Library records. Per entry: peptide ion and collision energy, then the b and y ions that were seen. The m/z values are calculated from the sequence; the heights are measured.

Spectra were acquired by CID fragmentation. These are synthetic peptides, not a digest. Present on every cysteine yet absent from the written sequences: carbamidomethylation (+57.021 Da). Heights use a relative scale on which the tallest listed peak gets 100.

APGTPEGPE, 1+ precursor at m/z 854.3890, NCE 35
245.1132 | 2.0 <y2>
302.1347 | 11.0 <y3>
327.1663 | 1.0 <b4>
424.2191 | 3.0 <b5>
431.1772 | 1.0 <y4>
528.2300 | 100.0 <y5>
553.2617 | 18.0 <b6>
610.2831 | 7.0 <b7>
629.2777 | 3.0 <y6>
686.2991 | 4.0 <y7>
707.3359 | 3.0 <b8>
783.3519 | 14.0 <y8>

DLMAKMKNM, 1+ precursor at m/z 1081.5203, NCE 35
360.1588 | 15.0 <b3>
392.1962 | 2.0 <y3>
431.1959 | 24.0 <b4>
523.2367 | 6.0 <y4>
559.2908 | 16.0 <b5>
651.3317 | 16.0 <y5>
690.3314 | 100.0 <b6>
722.3688 | 19.0 <y6>
818.4263 | 52.0 <b7>
853.4092 | 13.0 <y7>
932.4692 | 34.0 <b8>
966.4933 | 39.0 <y8>

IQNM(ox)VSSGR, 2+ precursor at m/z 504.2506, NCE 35
232.1404 | 3.0 <y2>
242.1499 | 22.0 <b2>
319.1725 | 8.0 <y3>
356.1928 | 3.0 <b3>
383.6793 | 5.0 <y7++>
406.2045 | 23.0 <y4>
447.7085 | 22.0 <y8++>
602.2966 | 10.0 <b5>
652.3083 | 7.0 <y6>
689.3287 | 2.0 <b6>
766.3512 | 100.0 <y7>
894.4098 | 2.0 <y8>

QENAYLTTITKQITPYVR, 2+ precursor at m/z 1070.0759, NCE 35
534.3035 | 60.9 <y4>
606.2518 | 4.3 <b5>
635.3511 | 52.2 <y5>
719.3359 | 8.7 <b6>
748.4352 | 30.4 <y6>
767.4536 | 8.7 <y13++>
803.4278 | 13.0 <b14++>
820.3835 | 8.7 <b7>
848.9852 | 17.4 <y14++>
876.4938 | 69.6 <y7>
884.5038 | 8.7 <y15++>
933.4858 | 4.3 <b16++>
941.5253 | 43.5 <y16++>
983.0200 | 4.3 <b17++>
1004.5887 | 30.4 <y8>
1006.0466 | 26.1 <y17++>
1034.5153 | 13.0 <b9>
1105.6365 | 100.0 <y9>
1218.7205 | 26.1 <y10>
1263.6580 | 4.3 <b11>
1319.7682 | 39.1 <y11>
1391.7166 | 8.7 <b12>
1420.8158 | 56.5 <y12>
1504.8005 | 13.0 <b13>
1533.8999 | 30.4 <y13>
1605.8483 | 8.7 <b14>
1696.9633 | 8.7 <y14>

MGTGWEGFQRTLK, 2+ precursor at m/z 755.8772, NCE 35
260.1969 | 4.2 <y2>
290.1169 | 4.2 <b3>
347.1384 | 2.8 <b4>
361.2445 | 5.6 <y3>
425.2507 | 2.8 <y7++>
489.7720 | 7.0 <y8++>
517.3456 | 21.1 <y4>
533.2177 | 8.5 <b5>
575.7585 | 5.6 <b10++>
582.8116 | 7.0 <y9++>
611.3224 | 19.7 <y10++>
626.2824 | 11.3 <b11++>
645.4042 | 23.9 <y5>
662.2603 | 49.3 <b6>
682.8244 | 14.1 <b12++>
690.3569 | 32.4 <y12++>
719.2817 | 9.9 <b7>
792.4727 | 12.7 <y6>
849.4941 | 100.0 <y7>
866.3502 | 1.4 <b8>
978.5367 | 54.9 <y8>
994.4088 | 2.8 <b9>
1150.5099 | 14.1 <b10>
1164.6160 | 8.5 <y9>
1221.6375 | 8.5 <y10>
1251.5575 | 11.3 <b11>
1364.6416 | 31.0 <b12>
1379.7067 | 2.8 <y12>

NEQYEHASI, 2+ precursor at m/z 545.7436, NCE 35
219.1339 | 8.0 <y2>
244.0928 | 38.0 <b2>
290.1711 | 4.0 <y3>
360.1716 | 2.0 <y6++>
372.1514 | 57.0 <b3>
401.1617 | 3.0 <b6++>
424.2009 | 8.0 <y7++>
427.2299 | 24.0 <y4>
436.6803 | 12.0 <b7++>
480.1963 | 100.0 <b8++>
488.7222 | 13.0 <y8++>
535.2147 | 17.0 <b4>
556.2725 | 14.0 <y5>
664.2573 | 12.0 <b5>
719.3359 | 64.0 <y6>
801.3162 | 11.0 <b6>
847.3945 | 65.0 <y7>
872.3533 | 24.0 <b7>
959.3854 | 33.0 <b8>
976.4371 | 1.0 <y8>

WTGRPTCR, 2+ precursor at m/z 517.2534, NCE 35
175.1190 | 22.2 <y1>
288.1343 | 11.1 <b2>
335.1496 | 5.6 <y2>
345.1557 | 8.3 <b3>
373.6899 | 16.7 <y6++>
424.2138 | 22.2 <y7++>
430.1976 | 5.6 <b7++>
436.1973 | 8.3 <y3>
501.2568 | 80.6 <b4>
533.2501 | 100.0 <y4>
689.3511 | 5.6 <y5>
699.3573 | 2.8 <b6>
746.3726 | 5.6 <y6>
859.3879 | 19.4 <b7>

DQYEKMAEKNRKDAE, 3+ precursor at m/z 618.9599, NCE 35
219.0975 | 2.0 <y2>
244.0928 | 8.0 <b2>
366.6854 | 3.0 <y6++>
407.1561 | 2.0 <b3>
430.7329 | 12.0 <y7++>
462.2195 | 1.0 <y4>
495.2542 | 3.0 <y8++>
530.7727 | 4.0 <y9++>
536.1987 | 4.0 <b4>
562.2581 | 2.0 <b9++>
596.2930 | 14.0 <y10++>
660.3405 | 13.0 <y11++>
697.3301 | 7.0 <b11++>
724.8618 | 27.0 <y12++>
732.3635 | 10.0 <y6>
761.3776 | 7.0 <b12++>
806.3934 | 100.0 <y13++>
818.8911 | 10.0 <b13++>
854.4096 | 13.0 <b14++>
860.4584 | 3.0 <y7>
866.3713 | 1.0 <b7>
989.5010 | 1.0 <y8>
995.4139 | 3.0 <b8>
1060.5382 | 1.0 <y9>

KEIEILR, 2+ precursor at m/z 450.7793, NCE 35
175.1190 | 5.7 <y1>
258.1448 | 3.8 <b2>
288.2030 | 5.7 <y2>
371.2289 | 5.7 <b3>
401.2871 | 18.9 <y3>
500.2715 | 1.9 <b4>
530.3297 | 28.3 <y4>
613.3555 | 1.9 <b5>
643.4138 | 86.8 <y5>
726.4396 | 3.8 <b6>
772.4564 | 100.0 <y6>

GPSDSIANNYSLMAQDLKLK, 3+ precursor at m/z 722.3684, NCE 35
242.1135 | 2.0 <b3>
260.1969 | 3.0 <y2>
357.1405 | 10.0 <b4>
388.2918 | 2.0 <y3>
408.2529 | 3.0 <y7++>
444.1725 | 3.0 <b5>
473.7731 | 1.0 <y8++>
501.3759 | 4.0 <y4>
530.3152 | 2.0 <y9++>
557.2566 | 7.0 <b6>
573.8312 | 3.0 <y10++>
616.4028 | 3.0 <y5>
628.2937 | 3.0 <b7>
655.3629 | 3.0 <y11++>
712.3843 | 6.0 <y12++>
744.4614 | 4.0 <y6>
769.4058 | 28.0 <y13++>
804.9243 | 100.0 <y14++>
815.4985 | 8.0 <y7>
861.4664 | 40.0 <y15++>
904.9824 | 48.0 <y16++>
946.5390 | 5.0 <y8>
953.4542 | 6.0 <b18++>
962.4958 | 34.0 <y17++>
1006.0119 | 54.0 <y18++>
1019.4429 | 2.0 <b10>
1059.6230 | 2.0 <y9>
1146.6552 | 2.0 <y10>

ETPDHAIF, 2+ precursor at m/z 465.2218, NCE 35
166.0863 | 100.0 <y1>
231.0975 | 10.6 <b2>
244.1368 | 2.1 <y4++>
279.1703 | 4.3 <y2>
350.2074 | 29.8 <y3>
382.6823 | 8.5 <b7++>
487.2664 | 2.1 <y4>
580.2361 | 2.1 <b5>
651.2733 | 2.1 <b6>
699.3461 | 42.6 <y6>
764.3574 | 38.3 <b7>